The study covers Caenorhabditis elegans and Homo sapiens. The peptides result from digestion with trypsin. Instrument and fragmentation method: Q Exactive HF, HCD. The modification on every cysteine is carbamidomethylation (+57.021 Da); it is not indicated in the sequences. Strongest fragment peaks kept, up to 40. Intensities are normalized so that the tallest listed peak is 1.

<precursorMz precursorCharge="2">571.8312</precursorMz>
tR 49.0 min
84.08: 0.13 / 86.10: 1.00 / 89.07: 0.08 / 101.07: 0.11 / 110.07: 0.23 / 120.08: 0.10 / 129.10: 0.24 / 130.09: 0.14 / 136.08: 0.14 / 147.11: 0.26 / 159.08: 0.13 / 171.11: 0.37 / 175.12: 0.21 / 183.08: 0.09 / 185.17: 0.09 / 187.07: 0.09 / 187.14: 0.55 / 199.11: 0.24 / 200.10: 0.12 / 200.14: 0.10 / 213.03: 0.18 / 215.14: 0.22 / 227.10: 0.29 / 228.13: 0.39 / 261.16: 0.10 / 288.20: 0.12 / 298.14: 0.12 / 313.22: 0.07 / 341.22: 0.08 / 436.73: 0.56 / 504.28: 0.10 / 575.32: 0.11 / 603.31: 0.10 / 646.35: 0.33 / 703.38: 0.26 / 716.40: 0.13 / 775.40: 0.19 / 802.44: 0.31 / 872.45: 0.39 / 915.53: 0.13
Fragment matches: 84.08 [imm. K-NH3], 86.10 [imm. L/I], 129.10 [y(1)-H2O], 130.09 [y(1)-NH3], 147.11 [y(1)], 200.14 [a(3)], 228.13 [b(3)], 313.22 [a(4)], 341.22 [b(4)], 703.38 [y(6)], 802.44 [y(7)], 915.53 [y(8)]
Best hit: GGIIVADRVDK
Match confidence: fairly high
Modifications: none
Elemental formula: C49H87N15O16
Monoisotopic mass: 1141.6455 Da
Matched intensity: 36%
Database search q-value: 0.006
Source protein: 26S proteasome non-ATPase regulatory subunit 1 (rpn-2, Q18115)
Protein's organism: Caenorhabditis elegans
Neutral mass: 1141.648 Da
Residues the ladder does not order: G1-I3, A6-D10